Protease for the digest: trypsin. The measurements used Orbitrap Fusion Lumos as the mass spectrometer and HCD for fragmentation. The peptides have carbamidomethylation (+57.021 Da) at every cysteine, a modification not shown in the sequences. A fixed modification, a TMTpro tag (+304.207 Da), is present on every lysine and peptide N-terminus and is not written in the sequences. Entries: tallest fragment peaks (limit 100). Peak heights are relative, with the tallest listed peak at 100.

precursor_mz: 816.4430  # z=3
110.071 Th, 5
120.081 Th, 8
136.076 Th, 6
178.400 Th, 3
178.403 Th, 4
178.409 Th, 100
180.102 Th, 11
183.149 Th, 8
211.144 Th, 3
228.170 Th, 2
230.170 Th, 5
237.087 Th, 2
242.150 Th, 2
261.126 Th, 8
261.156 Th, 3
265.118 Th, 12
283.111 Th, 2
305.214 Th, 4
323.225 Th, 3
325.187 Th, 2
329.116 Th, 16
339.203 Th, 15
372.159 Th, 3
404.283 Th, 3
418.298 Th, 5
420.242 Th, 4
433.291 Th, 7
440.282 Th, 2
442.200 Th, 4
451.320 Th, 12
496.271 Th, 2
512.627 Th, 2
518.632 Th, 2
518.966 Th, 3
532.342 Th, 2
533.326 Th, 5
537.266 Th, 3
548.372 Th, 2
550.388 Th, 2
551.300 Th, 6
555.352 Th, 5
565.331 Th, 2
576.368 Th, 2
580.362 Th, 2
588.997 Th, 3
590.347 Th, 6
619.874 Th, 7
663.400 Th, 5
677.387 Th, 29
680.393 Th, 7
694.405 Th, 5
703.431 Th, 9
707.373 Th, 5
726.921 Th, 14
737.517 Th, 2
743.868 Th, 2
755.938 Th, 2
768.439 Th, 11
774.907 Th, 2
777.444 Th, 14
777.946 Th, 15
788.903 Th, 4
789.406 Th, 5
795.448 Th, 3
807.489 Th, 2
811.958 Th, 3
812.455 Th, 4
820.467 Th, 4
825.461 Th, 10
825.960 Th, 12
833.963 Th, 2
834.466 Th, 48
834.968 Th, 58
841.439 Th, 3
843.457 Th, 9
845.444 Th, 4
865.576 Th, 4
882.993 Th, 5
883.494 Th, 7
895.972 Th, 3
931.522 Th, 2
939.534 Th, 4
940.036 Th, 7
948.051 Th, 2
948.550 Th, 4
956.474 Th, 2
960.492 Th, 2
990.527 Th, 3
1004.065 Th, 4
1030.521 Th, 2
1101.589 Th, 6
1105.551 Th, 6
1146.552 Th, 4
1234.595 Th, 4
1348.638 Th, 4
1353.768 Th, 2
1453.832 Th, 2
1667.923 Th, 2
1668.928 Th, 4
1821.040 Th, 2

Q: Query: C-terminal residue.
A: That is tyrosine (Y).

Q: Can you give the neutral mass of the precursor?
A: The expression (m/z − 1.00728) × 3 evaluates to 2446.307 Da.

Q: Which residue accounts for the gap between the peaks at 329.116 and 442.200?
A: The residue matching the gap of 113.084 is leucine or isoleucine (L/I), residue mass 113.084.

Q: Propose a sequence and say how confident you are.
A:
1. KQPFEDVTNPLQIM[Oxidation]Y | 0.99

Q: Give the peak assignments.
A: 329.116 y2, 442.200 y3, 737.517 b1, 865.576 b2, 433.291 b2++, 555.352 b4++, 619.874 b5++, 1353.768 b6, 677.387 b6++, 726.921 b7++, 777.444 b8++, 1667.923 b9, 834.466 b9++, 882.993 b10++, 939.534 b11++, 265.118 y2-CH4SO, 768.439 b8-H2O++, 825.461 b9-H2O++, 825.960 b9-NH3++, 325.187 internal NPL, 339.203 internal PLQ, 120.081 F immonium, 136.076 Y immonium, 305.214 tag ion, 777.946 b8++ isotope, 834.968 b9++ isotope, 883.494 b10++ isotope, 940.036 b11++ isotope, 1668.928 b9 isotope

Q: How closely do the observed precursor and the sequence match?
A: Expected m/z 816.4427; deviation +0.3 ppm.